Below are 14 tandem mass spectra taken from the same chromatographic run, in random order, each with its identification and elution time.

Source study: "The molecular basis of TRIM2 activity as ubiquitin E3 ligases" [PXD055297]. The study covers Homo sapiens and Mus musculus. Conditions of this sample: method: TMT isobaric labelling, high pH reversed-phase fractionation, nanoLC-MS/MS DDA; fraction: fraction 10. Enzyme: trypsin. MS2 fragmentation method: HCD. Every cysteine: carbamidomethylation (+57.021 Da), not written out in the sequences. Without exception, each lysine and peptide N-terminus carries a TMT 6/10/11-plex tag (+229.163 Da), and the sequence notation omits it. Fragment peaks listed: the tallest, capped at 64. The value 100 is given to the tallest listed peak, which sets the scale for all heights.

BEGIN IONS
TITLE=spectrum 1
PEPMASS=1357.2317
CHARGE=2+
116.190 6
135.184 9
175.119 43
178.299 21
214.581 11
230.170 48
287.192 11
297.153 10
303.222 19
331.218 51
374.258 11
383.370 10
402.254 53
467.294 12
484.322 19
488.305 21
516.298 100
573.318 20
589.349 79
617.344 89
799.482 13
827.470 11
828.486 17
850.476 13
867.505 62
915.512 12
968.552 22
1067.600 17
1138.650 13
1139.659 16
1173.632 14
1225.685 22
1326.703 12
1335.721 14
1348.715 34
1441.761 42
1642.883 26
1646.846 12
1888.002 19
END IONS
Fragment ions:
* 175.12 = y1
* 230.17 = tag ion
* 297.15 = int. PAQ
* 303.22 = a1
* 331.22 = b1
* 374.26 = a2
* 402.25 = b2
* 467.29 = y4-NH3
* 484.32 = y4
* 488.31 = a3
* 516.30 = b3
* 589.35 = a4
* 617.34 = b4
* 799.48 = a6
* 827.47 = b6
* 850.48 = y8-NH3
* 867.51 = y8
* 968.55 = y9
* 1138.65 = y11
* 1139.66 = y11 isotope
* 1173.63 = b10
* 1225.69 = y12
* 1348.72 = precursor-NH3++
* 1441.76 = y14
* 1646.85 = b15
Peptide: TANTPLSGTTVSESAVTPAQSPVLR
Posterior probability: 0.99
Alternative assignments: -
Retention time: 62.2 min

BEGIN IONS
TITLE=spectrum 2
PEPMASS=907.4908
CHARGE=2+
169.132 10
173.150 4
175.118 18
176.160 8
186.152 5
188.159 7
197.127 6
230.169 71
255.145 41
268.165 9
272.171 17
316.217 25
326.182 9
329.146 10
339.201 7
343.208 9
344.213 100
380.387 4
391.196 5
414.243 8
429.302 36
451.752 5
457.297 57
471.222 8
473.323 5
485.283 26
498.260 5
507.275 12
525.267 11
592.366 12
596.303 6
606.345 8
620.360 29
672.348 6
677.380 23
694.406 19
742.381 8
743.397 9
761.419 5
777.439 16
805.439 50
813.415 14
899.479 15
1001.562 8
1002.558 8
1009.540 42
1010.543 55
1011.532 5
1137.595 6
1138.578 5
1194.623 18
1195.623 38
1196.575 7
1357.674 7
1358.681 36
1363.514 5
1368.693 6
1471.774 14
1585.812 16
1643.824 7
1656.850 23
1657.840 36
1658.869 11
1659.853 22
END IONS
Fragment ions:
* 169.13 = int. PV-CO
* 175.12 = y1
* 197.13 = int. PV
* 230.17 = tag ion
* 255.15 = y2-NH3
* 268.17 = int. PVA
* 272.17 = y2
* 316.22 = a1
* 326.18 = y3-NH3
* 329.15 = int. AAGE
* 339.20 = int. PVAA
* 343.21 = y3
* 344.21 = b1
* 414.24 = y4
* 429.30 = a2
* 457.30 = b2
* 485.28 = y5
* 525.27 = int. PVAAGE
* 592.37 = a3
* 620.36 = b3
* 677.38 = b4
* 742.38 = y8
* 777.44 = a5
* 805.44 = b5
* 813.42 = y9
* 1001.56 = b7
* 1002.56 = b7 isotope
* 1009.54 = y11
* 1137.60 = y12
* 1194.62 = y13
* 1357.67 = y14
* 1471.77 = b13
Peptide: NLYGQPVAAGEAAAPR
Posterior probability: 0.99
Alternative assignments: -
Retention time: 45.7 min

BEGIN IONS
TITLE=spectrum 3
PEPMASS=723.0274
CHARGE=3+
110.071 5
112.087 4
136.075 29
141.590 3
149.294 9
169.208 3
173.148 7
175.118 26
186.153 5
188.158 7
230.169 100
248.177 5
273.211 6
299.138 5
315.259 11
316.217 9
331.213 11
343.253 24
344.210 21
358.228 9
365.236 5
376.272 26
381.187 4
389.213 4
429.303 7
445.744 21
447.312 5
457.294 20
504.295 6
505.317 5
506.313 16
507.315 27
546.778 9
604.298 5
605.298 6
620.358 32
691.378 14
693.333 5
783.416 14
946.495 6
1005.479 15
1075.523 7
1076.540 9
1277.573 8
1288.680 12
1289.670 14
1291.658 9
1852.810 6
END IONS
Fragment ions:
* 112.09 = immonium R-NH3
* 136.08 = immonium Y
* 175.12 = y1
* 230.17 = tag ion
* 316.22 = a1
* 331.21 = y3++
* 344.21 = b1
* 429.30 = a2
* 445.74 = y5++
* 457.29 = b2
* 546.78 = y7++
* 620.36 = b3
* 783.42 = b4
* 946.50 = b5
* 1075.52 = b6
* 1277.57 = b8
Peptide: NLYYYESDNDKER
Posterior probability: 0.99
Alternative assignments: -
Retention time: 42.9 min

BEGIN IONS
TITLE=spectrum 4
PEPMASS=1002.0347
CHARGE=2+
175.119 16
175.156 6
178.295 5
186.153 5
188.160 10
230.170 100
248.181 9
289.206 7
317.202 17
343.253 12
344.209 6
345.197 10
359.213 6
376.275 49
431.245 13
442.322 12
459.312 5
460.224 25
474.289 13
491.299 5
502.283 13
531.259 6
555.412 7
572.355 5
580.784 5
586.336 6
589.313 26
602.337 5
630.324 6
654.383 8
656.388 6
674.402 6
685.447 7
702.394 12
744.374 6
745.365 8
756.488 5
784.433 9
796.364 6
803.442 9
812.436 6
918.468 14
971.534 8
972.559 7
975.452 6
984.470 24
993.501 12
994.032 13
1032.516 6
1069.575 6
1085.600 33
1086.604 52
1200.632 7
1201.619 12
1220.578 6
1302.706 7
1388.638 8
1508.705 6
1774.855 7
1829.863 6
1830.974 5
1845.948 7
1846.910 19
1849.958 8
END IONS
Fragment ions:
* 175.12 = y1
* 230.17 = tag ion
* 289.21 = a1
* 317.20 = b1
* 431.25 = b2
* 474.29 = a3
* 502.28 = b3
* 589.31 = b4
* 674.40 = a5
* 702.39 = b5
* 803.44 = b6
* 918.47 = b7
* 1032.52 = b8
* 1085.60 = y9
* 1200.63 = y10
Peptide: SNASLTN[Deamidated]NQNLIQSLR
Posterior probability: 0.99
Alternative assignments: -
Retention time: 61.9 min

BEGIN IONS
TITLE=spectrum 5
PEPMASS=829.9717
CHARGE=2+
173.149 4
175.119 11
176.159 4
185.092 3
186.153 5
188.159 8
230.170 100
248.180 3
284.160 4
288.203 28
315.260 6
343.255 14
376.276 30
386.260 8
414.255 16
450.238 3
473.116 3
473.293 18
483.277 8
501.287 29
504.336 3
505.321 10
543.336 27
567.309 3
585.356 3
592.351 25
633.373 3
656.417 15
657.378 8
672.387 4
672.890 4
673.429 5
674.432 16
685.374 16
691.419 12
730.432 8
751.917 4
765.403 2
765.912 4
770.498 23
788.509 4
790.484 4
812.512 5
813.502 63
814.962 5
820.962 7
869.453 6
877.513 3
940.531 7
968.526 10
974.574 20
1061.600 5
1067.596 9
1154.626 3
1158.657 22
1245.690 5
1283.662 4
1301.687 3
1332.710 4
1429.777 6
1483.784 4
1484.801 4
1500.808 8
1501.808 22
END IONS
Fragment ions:
* 230.17 = tag ion
* 284.16 = int. PSV
* 376.28 = y1
* 386.26 = a2
* 414.26 = b2
* 473.29 = a3
* 483.28 = b3-H2O
* 501.29 = b3
* 505.32 = y2
* 592.35 = y3
* 657.38 = a5
* 685.37 = b5
* 691.42 = y4
* 790.48 = y5
* 820.96 = precursor-H2O++
* 869.45 = b7
* 877.51 = y6
* 940.53 = a8
* 968.53 = b8
* 974.57 = y7
* 1061.60 = y8
* 1067.60 = b9
* 1154.63 = b10
* 1158.66 = y9
* 1245.69 = y10
* 1283.66 = b11
* 1332.71 = y11
Peptide: PSSPSPSVVSEK
Posterior probability: 0.99
Alternative assignments: -
Retention time: 39.3 min

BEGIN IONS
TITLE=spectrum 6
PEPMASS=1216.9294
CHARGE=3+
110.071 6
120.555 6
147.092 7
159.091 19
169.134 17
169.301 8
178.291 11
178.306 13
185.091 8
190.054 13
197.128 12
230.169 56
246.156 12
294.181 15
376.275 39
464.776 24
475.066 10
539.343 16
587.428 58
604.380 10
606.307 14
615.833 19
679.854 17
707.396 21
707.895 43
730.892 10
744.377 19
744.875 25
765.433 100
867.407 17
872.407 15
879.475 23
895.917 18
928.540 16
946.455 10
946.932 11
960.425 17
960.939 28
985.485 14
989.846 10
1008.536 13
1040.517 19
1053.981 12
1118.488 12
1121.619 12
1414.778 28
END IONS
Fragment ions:
* 159.09 = immonium W
* 169.13 = int. PV-CO
* 197.13 = int. PV
* 230.17 = tag ion
* 294.18 = int. PPV
* 376.28 = y1
* 464.78 = b4++
* 539.34 = y2
* 587.43 = b1
* 679.85 = b7++
* 707.90 = y10++
* 744.38 = b8++
* 744.88 = b8++ isotope
* 765.43 = y4
* 867.41 = b10++
* 879.48 = y5
* 895.92 = b11++
* 928.54 = b4
* 960.43 = b12++
* 1008.54 = y6
* 1121.62 = y7
* 1414.78 = y10
Peptide: KPEDWDEEMDGEWEPPVIQ[Deamidated]NPEYK
Posterior probability: 0.90
Alternative assignments: KPEDWDEEMDGEWEPPVIQN[Deamidated]PEYK [0.05]
Same sequence; the site is what is uncertain.
Retention time: 84.1 min

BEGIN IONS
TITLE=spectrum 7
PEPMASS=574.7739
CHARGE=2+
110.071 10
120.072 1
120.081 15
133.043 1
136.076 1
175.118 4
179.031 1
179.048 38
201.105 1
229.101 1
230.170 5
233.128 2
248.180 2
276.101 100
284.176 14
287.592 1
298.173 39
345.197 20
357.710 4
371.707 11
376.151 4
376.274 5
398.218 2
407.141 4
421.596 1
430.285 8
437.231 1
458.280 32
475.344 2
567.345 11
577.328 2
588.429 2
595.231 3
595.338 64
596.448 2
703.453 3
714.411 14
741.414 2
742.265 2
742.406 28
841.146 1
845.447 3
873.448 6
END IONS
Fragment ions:
* 110.07 = immonium H
* 120.08 = immonium F
* 133.04 = immonium C(cam)
* 179.05 = y1
* 201.11 = int. MP-CO
* 229.10 = int. MP
* 230.17 = tag ion
* 276.10 = y2
* 345.20 = b1
* 371.71 = b4++
* 398.22 = int. IHF
* 407.14 = y3
* 430.29 = a2
* 437.23 = b5++
* 458.28 = b2
* 567.35 = a3
* 577.33 = b3-H2O
* 595.34 = b3
* 714.41 = a4
* 742.41 = b4
* 845.45 = a5
* 873.45 = b5
Peptide: DIHFMPC
Posterior probability: 0.98
Alternative assignments: -
Retention time: 59.3 min

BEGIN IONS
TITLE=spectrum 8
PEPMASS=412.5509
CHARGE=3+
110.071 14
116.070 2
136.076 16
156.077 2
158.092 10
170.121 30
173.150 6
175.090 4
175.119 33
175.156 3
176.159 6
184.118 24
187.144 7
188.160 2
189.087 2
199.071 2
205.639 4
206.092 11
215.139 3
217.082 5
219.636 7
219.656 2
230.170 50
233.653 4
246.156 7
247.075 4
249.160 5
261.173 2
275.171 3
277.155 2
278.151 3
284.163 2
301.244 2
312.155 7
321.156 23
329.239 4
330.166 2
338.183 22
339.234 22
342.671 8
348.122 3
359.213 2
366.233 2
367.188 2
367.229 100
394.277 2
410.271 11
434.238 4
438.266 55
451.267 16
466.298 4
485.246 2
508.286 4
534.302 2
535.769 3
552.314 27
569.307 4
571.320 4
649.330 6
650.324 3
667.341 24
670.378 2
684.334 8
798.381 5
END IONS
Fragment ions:
* 110.07 = immonium H
* 136.08 = immonium Y
* 158.09 = y1-NH3
* 175.12 = y1
* 184.12 = b1++
* 187.14 = int. TL-CO
* 189.09 = int. DT-CO
* 199.07 = int. DT-H2O
* 215.14 = int. TL
* 217.08 = int. DT
* 219.64 = b2++
* 230.17 = tag ion
* 247.08 = int. MD
* 249.16 = int. LY-CO
* 277.16 = int. LY
* 312.16 = int. DTL-H2O
* 321.16 = y2-NH3
* 330.17 = int. DTL
* 338.18 = y2
* 339.23 = a1
* 342.67 = b4++
* 348.12 = int. MDT
* 367.23 = b1
* 410.27 = a2
* 434.24 = y3-NH3
* 438.27 = b2
* 451.27 = y3
* 534.30 = y4-H2O
* 552.31 = y4
* 569.31 = b3
* 649.33 = y5-H2O
* 667.34 = y5
* 684.33 = b4
* 798.38 = y6
Peptide: HAMDTLYR
Posterior probability: 0.99
Alternative assignments: -
Retention time: 29.8 min

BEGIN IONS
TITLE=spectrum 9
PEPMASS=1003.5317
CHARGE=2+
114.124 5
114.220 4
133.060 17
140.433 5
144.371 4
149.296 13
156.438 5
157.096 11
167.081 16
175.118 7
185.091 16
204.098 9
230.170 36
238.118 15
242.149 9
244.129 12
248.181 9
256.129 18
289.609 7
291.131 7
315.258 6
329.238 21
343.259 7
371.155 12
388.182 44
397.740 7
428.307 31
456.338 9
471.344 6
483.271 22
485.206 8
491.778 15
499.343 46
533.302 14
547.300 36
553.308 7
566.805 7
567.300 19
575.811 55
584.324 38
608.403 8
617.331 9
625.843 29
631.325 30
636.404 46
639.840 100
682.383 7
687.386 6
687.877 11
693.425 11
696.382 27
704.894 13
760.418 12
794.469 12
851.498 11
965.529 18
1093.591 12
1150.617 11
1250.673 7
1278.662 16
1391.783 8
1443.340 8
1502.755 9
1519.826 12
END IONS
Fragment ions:
* 133.06 = y1
* 157.10 = int. PS-CO
* 167.08 = int. PS-H2O
* 185.09 = int. PS
* 204.10 = y2
* 230.17 = tag ion
* 238.12 = int. PSA-H2O
* 242.15 = int. QL
* 256.13 = int. PSA
* 291.13 = y3
* 329.24 = b1
* 371.16 = y4-NH3
* 388.18 = y4
* 428.31 = b2
* 471.34 = a3
* 499.34 = b3
* 547.30 = b9++
* 566.81 = b10-H2O++
* 567.30 = b10-NH3++
* 575.81 = b10++
* 608.40 = a4
* 631.33 = b11-NH3++
* 636.40 = b4
* 639.84 = b11++
* 687.39 = b12-H2O++
* 687.88 = b12-NH3++
* 693.43 = b5
* 696.38 = b12++
* 760.42 = b13++
* 794.47 = b6
* 851.50 = b7
* 965.53 = b8
* 1093.59 = b9
* 1150.62 = b10
* 1250.67 = a11
* 1278.66 = b11
* 1519.83 = b13
Peptide: VVAHGTGNQGQLQVPSAN
Posterior probability: 0.99
Alternative assignments: -
Retention time: 40.3 min

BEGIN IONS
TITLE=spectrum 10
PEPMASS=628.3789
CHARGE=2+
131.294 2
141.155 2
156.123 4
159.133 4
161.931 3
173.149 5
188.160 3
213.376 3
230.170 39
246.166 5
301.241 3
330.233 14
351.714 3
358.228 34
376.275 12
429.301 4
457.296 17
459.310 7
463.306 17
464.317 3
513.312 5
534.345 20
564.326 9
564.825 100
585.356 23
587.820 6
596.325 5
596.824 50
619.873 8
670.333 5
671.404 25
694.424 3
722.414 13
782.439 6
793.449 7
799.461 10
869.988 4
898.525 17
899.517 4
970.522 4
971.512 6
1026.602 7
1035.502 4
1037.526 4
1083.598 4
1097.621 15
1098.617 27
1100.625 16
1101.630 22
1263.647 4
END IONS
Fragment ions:
* 230.17 = tag ion
* 330.23 = a1
* 358.23 = b1
* 376.28 = y1
* 429.30 = a2
* 457.30 = b2
* 463.31 = y2
* 534.35 = y3
* 585.36 = b3
* 671.40 = y4
* 722.41 = b4
* 782.44 = y5-NH3
* 793.45 = b5
* 799.46 = y5
* 898.53 = y6
Peptide: QVQHASK
Posterior probability: 0.99
Alternative assignments: -
Retention time: 16.0 min

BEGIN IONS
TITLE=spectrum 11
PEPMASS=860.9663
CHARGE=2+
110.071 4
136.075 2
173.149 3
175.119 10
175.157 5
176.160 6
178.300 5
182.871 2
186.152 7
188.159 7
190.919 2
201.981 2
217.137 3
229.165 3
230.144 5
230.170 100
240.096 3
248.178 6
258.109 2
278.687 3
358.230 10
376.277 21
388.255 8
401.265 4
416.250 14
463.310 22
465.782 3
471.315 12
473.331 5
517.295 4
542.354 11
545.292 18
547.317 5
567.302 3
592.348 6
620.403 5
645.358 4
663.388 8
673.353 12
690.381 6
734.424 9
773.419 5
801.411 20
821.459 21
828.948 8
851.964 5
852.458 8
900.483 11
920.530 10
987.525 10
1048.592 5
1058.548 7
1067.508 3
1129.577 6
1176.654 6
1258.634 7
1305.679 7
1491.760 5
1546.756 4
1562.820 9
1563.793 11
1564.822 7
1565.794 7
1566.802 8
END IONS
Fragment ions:
* 230.17 = tag ion
* 258.11 = int. EQ
* 376.28 = y1
* 388.26 = a1
* 416.25 = b1
* 463.31 = y2
* 517.30 = a2
* 545.29 = b2
* 592.35 = y3
* 645.36 = a3
* 663.39 = y4
* 673.35 = b3
* 734.42 = y5
* 773.42 = a4
* 801.41 = b4
* 821.46 = y6
* 851.96 = precursor-H2O++
* 852.46 = precursor-NH3++
* 900.48 = b5
* 920.53 = y7
* 987.53 = b6
* 1048.59 = y8
* 1058.55 = b7
* 1129.58 = b8
* 1176.65 = y9
* 1258.63 = b9
* 1305.68 = y10
Peptide: WEQQVSAAESK
Posterior probability: 0.99
Alternative assignments: -
Retention time: 51.6 min

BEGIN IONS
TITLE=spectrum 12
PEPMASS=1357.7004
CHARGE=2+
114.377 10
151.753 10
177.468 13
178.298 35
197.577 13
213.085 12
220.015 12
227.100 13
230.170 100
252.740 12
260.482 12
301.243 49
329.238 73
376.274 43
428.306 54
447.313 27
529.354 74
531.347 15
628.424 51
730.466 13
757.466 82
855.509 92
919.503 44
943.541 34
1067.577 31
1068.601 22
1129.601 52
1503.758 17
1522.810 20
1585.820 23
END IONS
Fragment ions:
* 213.09 = int. DP
* 230.17 = tag ion
* 301.24 = a1
* 329.24 = b1
* 376.27 = y1
* 428.31 = b2
* 447.31 = y2
* 529.35 = b3
* 628.42 = b4
* 757.47 = b5
* 855.51 = y6-CH4SO
* 919.50 = y6
* 943.54 = b6
* 1129.60 = b8
Peptide: VVTVEWADPVEEPDPEVM[Oxidation]AK
Posterior probability: 0.95
Alternative assignments: -
Retention time: 82.4 min

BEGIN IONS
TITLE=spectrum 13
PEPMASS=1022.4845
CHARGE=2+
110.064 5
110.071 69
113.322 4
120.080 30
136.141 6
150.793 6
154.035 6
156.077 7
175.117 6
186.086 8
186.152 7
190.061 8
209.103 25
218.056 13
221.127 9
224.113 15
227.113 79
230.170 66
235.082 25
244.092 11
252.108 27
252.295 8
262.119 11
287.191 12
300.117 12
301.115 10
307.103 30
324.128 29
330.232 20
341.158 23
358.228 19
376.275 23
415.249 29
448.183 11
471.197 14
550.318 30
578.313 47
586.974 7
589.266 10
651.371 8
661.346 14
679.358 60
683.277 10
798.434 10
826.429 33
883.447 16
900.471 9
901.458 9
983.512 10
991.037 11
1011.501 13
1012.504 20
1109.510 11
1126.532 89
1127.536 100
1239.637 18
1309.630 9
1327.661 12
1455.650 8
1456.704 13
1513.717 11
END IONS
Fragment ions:
* 110.07 = immonium H
* 120.08 = immonium F
* 186.09 = int. GQ
* 209.10 = y2-H2O
* 224.11 = int. NH-CO
* 227.11 = y2
* 230.17 = tag ion
* 244.09 = int. QD
* 252.11 = int. NH
* 262.12 = int. FN
* 287.19 = b1
* 301.12 = int. GQD
* 324.13 = y3-NH3
* 330.23 = a2
* 341.16 = y3
* 358.23 = b2
* 415.25 = b3
* 448.18 = int. FGQD
* 471.20 = y4-NH3
* 550.32 = a4
* 578.31 = b4
* 589.27 = y5
* 661.35 = b5-H2O
* 679.36 = b5
* 798.43 = a6
* 826.43 = b6
* 883.45 = b7
* 983.51 = a8
* 1011.50 = b8
* 1109.51 = b9-NH3
* 1126.53 = b9
* 1127.54 = b9 isotope
* 1309.63 = b11-NH3
Peptide: GAGYTFGQDISETFNHA
Posterior probability: 0.99
Alternative assignments: -
Retention time: 75.5 min

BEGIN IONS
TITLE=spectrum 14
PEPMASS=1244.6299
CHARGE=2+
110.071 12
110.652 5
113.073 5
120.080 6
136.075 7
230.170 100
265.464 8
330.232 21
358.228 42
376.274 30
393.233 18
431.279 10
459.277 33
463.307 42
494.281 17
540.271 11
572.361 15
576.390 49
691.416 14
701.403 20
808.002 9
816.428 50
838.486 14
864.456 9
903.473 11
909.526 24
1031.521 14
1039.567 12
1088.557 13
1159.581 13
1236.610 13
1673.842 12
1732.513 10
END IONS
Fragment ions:
* 120.08 = immonium F
* 136.08 = immonium Y
* 230.17 = tag ion
* 330.23 = a1
* 358.23 = b1
* 376.27 = y1
* 431.28 = a2
* 459.28 = b2
* 463.31 = y2
* 572.36 = b3
* 576.39 = y3
* 691.42 = y4
* 701.40 = b4
* 816.43 = b5
* 838.49 = y5
* 903.47 = b6
* 909.53 = y6
* 1031.52 = b7
* 1088.56 = b8
* 1159.58 = b9
Peptide: QTIEN[Deamidated]SQGAYQEAFDISK
Posterior probability: 0.99
Alternative assignments: -
Retention time: 67.7 min